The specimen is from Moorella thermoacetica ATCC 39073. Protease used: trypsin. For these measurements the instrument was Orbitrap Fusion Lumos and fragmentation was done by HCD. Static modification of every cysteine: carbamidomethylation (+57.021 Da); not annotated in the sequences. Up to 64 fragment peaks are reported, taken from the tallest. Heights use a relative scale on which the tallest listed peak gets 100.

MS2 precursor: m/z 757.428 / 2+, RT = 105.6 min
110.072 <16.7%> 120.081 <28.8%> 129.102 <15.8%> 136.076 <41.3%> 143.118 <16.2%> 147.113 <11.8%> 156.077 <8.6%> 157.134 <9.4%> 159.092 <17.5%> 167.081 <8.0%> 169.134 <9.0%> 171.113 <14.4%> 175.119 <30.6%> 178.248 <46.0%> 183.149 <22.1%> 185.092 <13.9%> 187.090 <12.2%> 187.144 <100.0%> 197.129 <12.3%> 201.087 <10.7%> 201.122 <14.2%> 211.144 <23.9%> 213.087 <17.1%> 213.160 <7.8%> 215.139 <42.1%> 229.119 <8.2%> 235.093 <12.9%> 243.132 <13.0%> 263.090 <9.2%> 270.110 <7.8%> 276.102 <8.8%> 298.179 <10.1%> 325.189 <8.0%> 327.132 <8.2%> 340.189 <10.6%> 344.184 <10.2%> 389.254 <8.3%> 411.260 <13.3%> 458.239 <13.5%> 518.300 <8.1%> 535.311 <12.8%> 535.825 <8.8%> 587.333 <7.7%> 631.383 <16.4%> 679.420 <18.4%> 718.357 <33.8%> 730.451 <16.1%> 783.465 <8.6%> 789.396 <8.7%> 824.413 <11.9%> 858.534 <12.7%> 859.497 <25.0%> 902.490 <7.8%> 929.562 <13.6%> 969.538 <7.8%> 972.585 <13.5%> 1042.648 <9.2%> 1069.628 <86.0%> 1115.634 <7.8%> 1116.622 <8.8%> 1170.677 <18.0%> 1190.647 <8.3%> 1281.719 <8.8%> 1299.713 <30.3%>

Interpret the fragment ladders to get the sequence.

The precursor m/z of 757.428 at charge 2+ translates to a neutral mass of 1512.841 Da.

From a start of water plus a proton (19.018), the y ions read from the C-terminal end:
y1 175.119: +156.101 = R
y3 389.254: +214.135 = a gap (could be L/I + T, in either order)
y4 518.300: +129.046 = E
y5 631.383: +113.083 = L/I
y6 730.451: +99.068 = V
y7 859.497: +129.046 = E
y8 972.585: +113.088 = L/I
y9 1069.628: +97.043 = P
y10 1170.677: +101.049 = T
y11 1299.713: +129.036 = E
From the last y ion to the intact peptide (MH+): 214.14 = a gap (could be L/I + T, in either order)

Stepping through the b ions from the N-terminus, beginning from a proton (1.007):
b2 215.139: +214.132 = a gap (could be L/I + T, in either order)
b3 344.184: +129.045 = E

Together the steps give [214.132 Da]ETPLEVLE[214.135 Da]R, with each open stretch written as its mass. Mass does not tell L from I, so L stands for either.

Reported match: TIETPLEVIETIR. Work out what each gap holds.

Gap 214.132 -> TI (214.132)
Gap 214.135 -> TI (214.132)
Its calculated mass is 1512.840 Da, and the precursor gives 1512.841.

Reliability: very strong, 99%
Fragment annotation:
ion	m/z
y1	175.119
y3	389.254
y4	518.300
y5	631.383
y6	730.451
y7	859.497
y8	972.585
y9	1069.628
y9(2+)	535.311
y10	1170.677
y11	1299.713
b2	215.139
b3	344.184
y11-18	1281.719
b2-18	197.129
a2	187.144
int(PLE)	340.189